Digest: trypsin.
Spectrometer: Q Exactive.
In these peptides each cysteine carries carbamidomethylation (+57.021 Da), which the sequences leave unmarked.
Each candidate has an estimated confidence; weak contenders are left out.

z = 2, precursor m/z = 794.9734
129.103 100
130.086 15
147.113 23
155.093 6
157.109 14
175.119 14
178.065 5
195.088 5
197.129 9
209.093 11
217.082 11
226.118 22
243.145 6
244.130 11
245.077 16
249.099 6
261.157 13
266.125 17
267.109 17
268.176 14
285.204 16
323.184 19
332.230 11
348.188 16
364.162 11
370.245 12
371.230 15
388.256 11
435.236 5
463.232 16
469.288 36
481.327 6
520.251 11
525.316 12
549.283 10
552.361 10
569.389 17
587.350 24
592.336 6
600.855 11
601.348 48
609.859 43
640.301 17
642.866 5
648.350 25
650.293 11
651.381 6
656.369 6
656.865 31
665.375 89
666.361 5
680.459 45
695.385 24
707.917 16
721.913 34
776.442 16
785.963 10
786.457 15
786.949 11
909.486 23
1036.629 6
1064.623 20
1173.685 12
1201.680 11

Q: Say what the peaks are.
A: 129.103 is y1-18 | 130.086 is y1-17 | 147.113 is y1 | 197.129 is internal-PV | 249.099 is internal-EH-18 | 266.125 is internal-HQ | 267.109 is internal-EH | 268.176 is b2-17 | 285.204 is b2 | 370.245 is y3-18 | 371.230 is y3-17 | 388.256 is y3 | 481.327 is b4 | 525.316 is y4 | 552.361 is b5 | 592.336 is b11-18^2 | 601.348 is b11^2 | 650.293 is internal-PGTEHQ | 656.369 is b12-18^2 | 656.865 is b12-17^2 | 665.375 is b12^2 | 680.459 is b6 | 707.917 is y13-18^2 | 721.913 is b13^2 | 785.963 is p-18^2 | 786.457 is p-17^2 | 909.486 is y8 | 1036.629 is a10 | 1064.623 is b10 | 1173.685 is a11 | 1201.680 is b11

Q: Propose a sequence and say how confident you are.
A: RKPVAKPGTEHQIK (fairly high, 90%)